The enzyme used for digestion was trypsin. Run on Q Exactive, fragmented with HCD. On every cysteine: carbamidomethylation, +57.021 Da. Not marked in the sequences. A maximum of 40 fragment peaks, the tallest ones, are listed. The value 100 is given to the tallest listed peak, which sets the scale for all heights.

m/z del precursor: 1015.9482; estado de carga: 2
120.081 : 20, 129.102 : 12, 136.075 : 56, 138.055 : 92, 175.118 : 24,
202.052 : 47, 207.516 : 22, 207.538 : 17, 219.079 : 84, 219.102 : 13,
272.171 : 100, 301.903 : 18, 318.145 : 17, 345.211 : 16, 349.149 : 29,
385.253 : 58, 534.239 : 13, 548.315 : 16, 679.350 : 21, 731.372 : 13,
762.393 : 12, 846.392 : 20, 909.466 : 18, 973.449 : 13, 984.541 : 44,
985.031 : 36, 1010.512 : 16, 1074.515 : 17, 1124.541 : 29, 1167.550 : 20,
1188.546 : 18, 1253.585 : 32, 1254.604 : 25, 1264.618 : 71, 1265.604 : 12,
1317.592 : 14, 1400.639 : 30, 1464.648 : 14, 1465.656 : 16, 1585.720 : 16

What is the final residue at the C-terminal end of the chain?
That is arginine (R).

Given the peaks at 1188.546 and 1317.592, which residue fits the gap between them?
Subtraction gives 129.046, which matches the residue mass of glutamate (E) (129.043).

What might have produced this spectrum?
AM[+15.9949]YGQFENTFM[+15.9949]MYLPR
Match probability: 95%

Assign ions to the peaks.
m/z 120.081: imm. F
m/z 136.075: imm. Y
m/z 175.118: y(1)
m/z 219.079: b(2)
m/z 272.171: y(2)
m/z 318.145: b(3)-CH4SO
m/z 349.149: YGQ internal
m/z 385.253: y(3)
m/z 548.315: y(4)
m/z 679.350: y(5)
m/z 762.393: y(6)-CH4SO
m/z 973.449: y(7)
m/z 1010.512: y(8)-CH4SO
m/z 1074.515: y(8)
m/z 1188.546: y(9)
m/z 1253.585: y(10)-CH4SO
m/z 1317.592: y(10)
m/z 1464.648: y(11)
m/z 1465.656: y(11) isotope

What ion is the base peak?
The annotation at m/z 272.171 is y(2), which stands for the last 2 residues (PR), charge 1+.

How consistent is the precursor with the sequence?
Error +4.0 ppm vs. calculated m/z 1015.9441.